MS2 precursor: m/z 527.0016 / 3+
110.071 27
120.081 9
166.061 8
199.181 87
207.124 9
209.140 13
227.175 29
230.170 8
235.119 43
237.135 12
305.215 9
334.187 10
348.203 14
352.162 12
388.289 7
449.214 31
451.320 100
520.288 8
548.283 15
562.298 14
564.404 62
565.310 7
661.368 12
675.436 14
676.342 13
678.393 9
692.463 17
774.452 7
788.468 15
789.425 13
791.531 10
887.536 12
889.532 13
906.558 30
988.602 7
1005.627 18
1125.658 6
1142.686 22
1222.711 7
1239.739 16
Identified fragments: 110.071 (immonium H); 199.181 (a2); 207.124 (PH-CO internal); 209.140 (HV-CO internal); 227.175 (b2); 235.119 (PH internal); 237.135 (HV internal); 305.215 (whole tag); 334.187 (PHV internal); 348.203 (LPH internal); 352.162 (HVD internal); 449.214 (PHVD internal); 451.320 (y1); 548.283 (PHVDV internal); 564.404 (y2); 675.436 (y3-NH3); 676.342 (PHVDVQ internal); 692.463 (y3); 788.468 (b7); 791.531 (y4); 887.536 (b8); 889.532 (y5-NH3); 906.558 (y5); 988.602 (y6-NH3); 1005.627 (y6); 1125.658 (y7-NH3); 1142.686 (y7); 1222.711 (y8-NH3); 1239.739 (y8)
Match: LILPHVDVQLK[+304.2071], 0.99
Theoretical neutral mass: 1577.9830 Da; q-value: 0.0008; Measured neutral mass: 1577.983 Da

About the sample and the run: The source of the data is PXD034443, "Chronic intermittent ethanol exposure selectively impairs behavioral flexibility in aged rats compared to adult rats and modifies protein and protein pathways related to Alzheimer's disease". Origin (species): Rattus norvegicus. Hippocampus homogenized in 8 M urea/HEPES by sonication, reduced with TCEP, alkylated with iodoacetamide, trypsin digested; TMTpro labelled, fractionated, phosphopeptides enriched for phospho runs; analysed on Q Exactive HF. The sample: material: hippocampus; time: young adult (8 weeks old at start); tmt mix: ethanol gavage and water gavage rats; fraction: 10. Protease for the digest: trypsin. Analysis was carried out on Q Exactive HF.